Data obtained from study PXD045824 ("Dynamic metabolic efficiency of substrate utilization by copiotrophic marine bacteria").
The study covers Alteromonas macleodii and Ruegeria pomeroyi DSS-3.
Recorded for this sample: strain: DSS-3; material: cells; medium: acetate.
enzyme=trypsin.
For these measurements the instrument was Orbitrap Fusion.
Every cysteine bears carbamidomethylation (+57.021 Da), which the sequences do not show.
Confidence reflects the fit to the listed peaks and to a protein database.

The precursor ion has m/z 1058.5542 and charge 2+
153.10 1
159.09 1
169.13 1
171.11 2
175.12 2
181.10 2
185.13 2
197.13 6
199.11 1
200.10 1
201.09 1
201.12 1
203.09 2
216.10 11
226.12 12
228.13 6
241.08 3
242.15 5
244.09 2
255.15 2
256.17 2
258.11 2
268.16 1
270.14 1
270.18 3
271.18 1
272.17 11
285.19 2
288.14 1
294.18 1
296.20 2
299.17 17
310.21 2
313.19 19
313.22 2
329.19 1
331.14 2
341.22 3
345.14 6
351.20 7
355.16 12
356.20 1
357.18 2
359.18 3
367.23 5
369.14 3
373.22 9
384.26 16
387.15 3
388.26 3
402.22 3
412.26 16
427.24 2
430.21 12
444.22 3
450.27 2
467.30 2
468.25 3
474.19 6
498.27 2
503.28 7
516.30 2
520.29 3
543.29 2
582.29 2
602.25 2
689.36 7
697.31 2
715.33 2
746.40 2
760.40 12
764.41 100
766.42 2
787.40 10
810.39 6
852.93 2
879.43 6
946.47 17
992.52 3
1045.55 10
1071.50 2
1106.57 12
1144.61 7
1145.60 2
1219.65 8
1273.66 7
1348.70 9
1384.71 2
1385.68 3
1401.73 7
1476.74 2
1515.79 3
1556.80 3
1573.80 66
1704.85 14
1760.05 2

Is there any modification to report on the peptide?
None to report.

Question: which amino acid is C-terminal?
Arginine [R].

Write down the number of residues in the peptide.
Peptide length = 19 residues.

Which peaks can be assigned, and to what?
[(175.12, "y1+"), (272.17, "y2+"), (373.22, "y3+"), (520.29, "y4+"), (764.41, "y6+"), (879.43, "y7+"), (992.52, "y8+"), (1106.57, "y9+"), (1219.65, "y10+"), (1348.70, "y11+"), (1476.74, "y12+"), (1573.80, "y13+"), (787.40, "y13++"), (1704.85, "y14+"), (852.93, "y14++"), (256.17, "b3+"), (313.19, "b4+"), (412.26, "b5+"), (543.29, "b6+"), (255.15, "y2-NH3+"), (356.20, "y3-NH3+"), (746.40, "y6-H2O+"), (1556.80, "y13-NH3+"), (285.19, "a4+"), (384.26, "a5+"), (171.11, "int(IG)"), (181.10, "int(TP-H2O)"), (185.13, "int(AI)"), (199.11, "int(TP)"), (226.12, "int(PQ)"), (228.13, "int(LN)"), (242.15, "int(AIG)"), (258.11, "int(QE)"), (270.18, "int(IGV)"), (288.14, "int(GVM)"), (341.22, "int(LNL)"), (355.16, "int(PQE)"), (357.18, "int(ELN)"), (468.25, "int(PQEL)"), (582.29, "int(PQELN)")]

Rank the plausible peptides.
AAIGVMPQELNLDPFFTPR (highly likely)

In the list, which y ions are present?
y1, y2, y3, y4, y6, y7, y8, y9, y10, y11, y12, y13 and y14.

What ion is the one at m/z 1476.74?
The ion y12+ gives the peak at m/z 1476.74; it corresponds to the last 12 residues (QELNLDPFFTPR), charge 1+.

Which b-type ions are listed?
b3, b4, b5 and b6.

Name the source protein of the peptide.
ABC transporter, ATP-binding protein (SPO3847, Q5LLS4, Ruegeria pomeroyi), residues 84 to 102.